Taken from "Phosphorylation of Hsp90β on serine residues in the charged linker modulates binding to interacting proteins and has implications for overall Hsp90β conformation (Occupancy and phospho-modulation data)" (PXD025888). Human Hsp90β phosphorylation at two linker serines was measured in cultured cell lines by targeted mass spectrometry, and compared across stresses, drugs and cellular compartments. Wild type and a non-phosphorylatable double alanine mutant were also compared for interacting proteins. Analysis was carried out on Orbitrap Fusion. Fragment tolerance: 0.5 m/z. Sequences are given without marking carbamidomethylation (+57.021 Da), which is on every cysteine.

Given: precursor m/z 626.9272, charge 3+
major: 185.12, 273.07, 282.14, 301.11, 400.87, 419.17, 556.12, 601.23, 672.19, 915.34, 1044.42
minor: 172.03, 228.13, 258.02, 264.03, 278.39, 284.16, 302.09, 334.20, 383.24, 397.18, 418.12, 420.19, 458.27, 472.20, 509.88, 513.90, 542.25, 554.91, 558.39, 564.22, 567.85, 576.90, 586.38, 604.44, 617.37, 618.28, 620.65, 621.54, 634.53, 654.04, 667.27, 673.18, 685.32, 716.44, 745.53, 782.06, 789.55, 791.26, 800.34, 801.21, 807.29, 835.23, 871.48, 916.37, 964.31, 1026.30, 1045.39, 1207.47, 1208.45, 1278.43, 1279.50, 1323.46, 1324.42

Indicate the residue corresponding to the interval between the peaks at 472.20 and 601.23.
Observed 129.03, residue mass 129.04, matched to glutamate (E).

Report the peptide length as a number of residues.
Residues: 15.

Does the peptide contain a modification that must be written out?
Yes - a heavy SILAC label on R15.

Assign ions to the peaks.
  185.12 y1
  282.14 y2
  419.17 y3
  556.12 y4
  685.32 y5
  800.34 y6
  400.87 y6^2
  915.34 y7
  458.27 y7^2
  1044.42 y8
  1207.47 y9
  604.44 y9^2
  1278.43 y10
  871.48 y14^2
  301.11 b2
  472.20 b4
  601.23 b5
  672.19 b6
  835.23 b7
  418.12 b7^2
  964.31 b8
  1323.46 b11
  667.27 y5-18
  513.90 y8-18^2
  397.18 b3-18
  273.07 a2
  420.19 y3 13C
  673.18 b6 13C
  801.21 y6 13C
  916.37 y7 13C
  1045.39 y8 13C
  1208.45 y9 13C
  1279.50 y10 13C
  1324.42 b11 13C

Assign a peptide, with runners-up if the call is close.
HYNGEAYEDDEHHPR(+10.01) (99%)

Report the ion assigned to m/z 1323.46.
The ion at m/z 1323.46 is b11, corresponding to the first 11 residues (HYNGEAYEDDE), charge 1+.

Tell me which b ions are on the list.
b2, b4, b5, b6, b7, b8 and b11.